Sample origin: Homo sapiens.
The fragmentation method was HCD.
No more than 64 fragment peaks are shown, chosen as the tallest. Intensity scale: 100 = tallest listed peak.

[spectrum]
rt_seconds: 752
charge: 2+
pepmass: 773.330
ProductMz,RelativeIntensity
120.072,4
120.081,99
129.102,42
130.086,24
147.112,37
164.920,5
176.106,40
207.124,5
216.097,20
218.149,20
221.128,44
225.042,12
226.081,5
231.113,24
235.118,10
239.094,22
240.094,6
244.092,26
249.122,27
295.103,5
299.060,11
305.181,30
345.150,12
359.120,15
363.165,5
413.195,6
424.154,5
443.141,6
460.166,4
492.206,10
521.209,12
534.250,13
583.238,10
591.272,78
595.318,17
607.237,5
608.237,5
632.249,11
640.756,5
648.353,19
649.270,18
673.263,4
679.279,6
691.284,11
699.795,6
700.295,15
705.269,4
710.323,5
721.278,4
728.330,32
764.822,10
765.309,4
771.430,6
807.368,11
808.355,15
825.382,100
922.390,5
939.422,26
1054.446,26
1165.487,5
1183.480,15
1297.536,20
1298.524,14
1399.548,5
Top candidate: FTNEDNPHGNDSAK
Certainty: confident, 99%
Modifications: none
Chemical formula: C63H92N20O26
Matched intensity: 77%
Backbone bonds with an ion: 12 of 13
From protein: X-ray repair cross-complementing protein 6 (XRCC6, P12956)
Location: 169-182
Taxon: Homo sapiens
Precursor neutral mass: 1544.645 Da
Stretches of unproven order: N10-D11
Assigned peaks: imm F (120.081), y1-H2O (129.102), y1-NH3 (130.086), y1 (147.112), int. PH-CO (207.124), int. TN (216.097), y2 (218.149), a2 (221.128), int. NE-H2O (226.081), b2-H2O (231.113), int. PH (235.118), int. NE (244.092), b2 (249.122), y3 (305.181), int. NED (359.120), b3 (363.165), y8++ (413.195), int. HGND (424.154), int. TNED (460.166), b4 (492.206), int. PHGND (521.209), y5 (534.250), y6 (591.272), b5 (607.237), int. PHGNDS (608.237), y12-NH3++ (640.756), y12++ (649.270), y13++ (699.795), y7-H2O (710.323), b6 (721.278), y7 (728.330), p-NH3++ (764.822), y8-H2O (807.368), y8-NH3 (808.355), y8 (825.382), y9-NH3 (922.390), y9 (939.422), y10 (1054.446), y11-H2O (1165.487), y12 (1297.536), b13 (1399.548)